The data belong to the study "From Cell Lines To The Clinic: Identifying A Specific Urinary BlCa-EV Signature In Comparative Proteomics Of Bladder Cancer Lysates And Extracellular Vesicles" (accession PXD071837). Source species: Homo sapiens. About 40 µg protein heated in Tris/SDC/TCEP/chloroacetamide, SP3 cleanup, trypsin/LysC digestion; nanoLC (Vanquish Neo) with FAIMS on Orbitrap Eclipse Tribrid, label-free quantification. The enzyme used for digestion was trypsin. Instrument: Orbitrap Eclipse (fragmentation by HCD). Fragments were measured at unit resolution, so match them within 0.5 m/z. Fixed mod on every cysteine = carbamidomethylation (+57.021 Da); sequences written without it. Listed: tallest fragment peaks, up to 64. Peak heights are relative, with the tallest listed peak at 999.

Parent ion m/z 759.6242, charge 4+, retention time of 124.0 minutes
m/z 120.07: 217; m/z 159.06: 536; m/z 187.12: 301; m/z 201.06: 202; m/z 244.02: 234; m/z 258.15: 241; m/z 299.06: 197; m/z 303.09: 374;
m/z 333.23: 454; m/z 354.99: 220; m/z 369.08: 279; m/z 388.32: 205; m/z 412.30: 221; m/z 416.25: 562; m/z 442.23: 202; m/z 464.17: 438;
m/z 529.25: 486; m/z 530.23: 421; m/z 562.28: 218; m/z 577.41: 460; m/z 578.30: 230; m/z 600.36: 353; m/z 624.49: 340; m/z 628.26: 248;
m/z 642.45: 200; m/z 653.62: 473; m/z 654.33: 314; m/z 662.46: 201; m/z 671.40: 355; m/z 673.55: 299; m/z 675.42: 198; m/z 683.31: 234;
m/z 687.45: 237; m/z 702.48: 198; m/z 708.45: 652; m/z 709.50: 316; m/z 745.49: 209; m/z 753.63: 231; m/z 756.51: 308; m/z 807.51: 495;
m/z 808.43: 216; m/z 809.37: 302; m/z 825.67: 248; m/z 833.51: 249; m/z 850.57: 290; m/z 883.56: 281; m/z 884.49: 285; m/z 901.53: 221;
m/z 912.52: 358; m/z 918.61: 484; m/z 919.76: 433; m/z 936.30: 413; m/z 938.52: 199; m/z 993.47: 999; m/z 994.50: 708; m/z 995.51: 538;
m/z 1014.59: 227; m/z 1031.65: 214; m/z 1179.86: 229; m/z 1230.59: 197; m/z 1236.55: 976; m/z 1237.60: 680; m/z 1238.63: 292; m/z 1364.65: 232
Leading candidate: STNLLAAETASLEEQLQGWGEVMLMADK
Chance of being right: 0.99
Mods: none; Elemental formula: C130H211N33O46S2; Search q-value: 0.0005
Labelled peaks: {"333.23": "y3+", "464.17": "y4+", "577.41": "y5+", "708.45": "y6+", "354.99": "y6++", "807.51": "y7+", "936.30": "y8+", "993.47": "y9+", "1236.55": "y11+", "1364.65": "y12+", "303.09": "b3+", "416.25": "b4+", "529.25": "b5+", "600.36": "b6+", "671.40": "b7+", "901.53": "b9+", "1230.59": "b23++", "883.56": "b9-H2O+", "884.49": "b9-NH3+", "1031.65": "a11+", "159.06": "Imm-W", "578.30": "y5+ isotope", "709.50": "y6+ isotope", "808.43": "y7+ isotope", "994.50": "y9+ isotope", "1237.60": "y11+ isotope"}